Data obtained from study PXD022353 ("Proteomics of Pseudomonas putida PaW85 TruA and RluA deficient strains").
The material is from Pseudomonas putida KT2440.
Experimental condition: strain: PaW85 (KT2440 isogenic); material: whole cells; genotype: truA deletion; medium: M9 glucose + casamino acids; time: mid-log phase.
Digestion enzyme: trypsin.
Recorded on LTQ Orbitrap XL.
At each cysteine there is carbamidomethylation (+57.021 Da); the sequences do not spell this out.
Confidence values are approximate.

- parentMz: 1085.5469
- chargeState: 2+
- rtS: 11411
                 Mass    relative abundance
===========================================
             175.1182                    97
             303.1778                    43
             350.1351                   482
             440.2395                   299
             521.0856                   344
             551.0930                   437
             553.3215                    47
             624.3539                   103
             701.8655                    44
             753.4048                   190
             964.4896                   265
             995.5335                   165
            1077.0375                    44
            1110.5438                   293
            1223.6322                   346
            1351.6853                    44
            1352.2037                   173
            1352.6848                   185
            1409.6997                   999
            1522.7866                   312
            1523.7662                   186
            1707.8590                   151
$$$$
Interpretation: AYDLGQLGELDEIEALHQR
Certainty: 0.99
Mods: none | Precursor mass error: +4.2 ppm | Share of listed intensity explained: 72% | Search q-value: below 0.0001 | Taxon: Pseudomonas putida | Measured neutral mass: 2169.079 Da | Residues the ladder does not order: A1-D3, G5-Q6, E12-I13
Ion assignments: 175.12 -> y1 +R | 303.18 -> y2 +Q | 440.24 -> y3 +H | 553.32 -> y4 +L | 624.35 -> y5 +A | 753.40 -> y6 +E | 995.53 -> y8 +EI | 1110.54 -> y9 +D | 1223.63 -> y10 +L | 1352.68 -> y11 +E | 1409.70 -> y12 +G | 1522.79 -> y13 +L | 1707.86 -> y15 +GQ | 350.14 -> b3 +AYD | 1077.04 -> p-NH3²⁺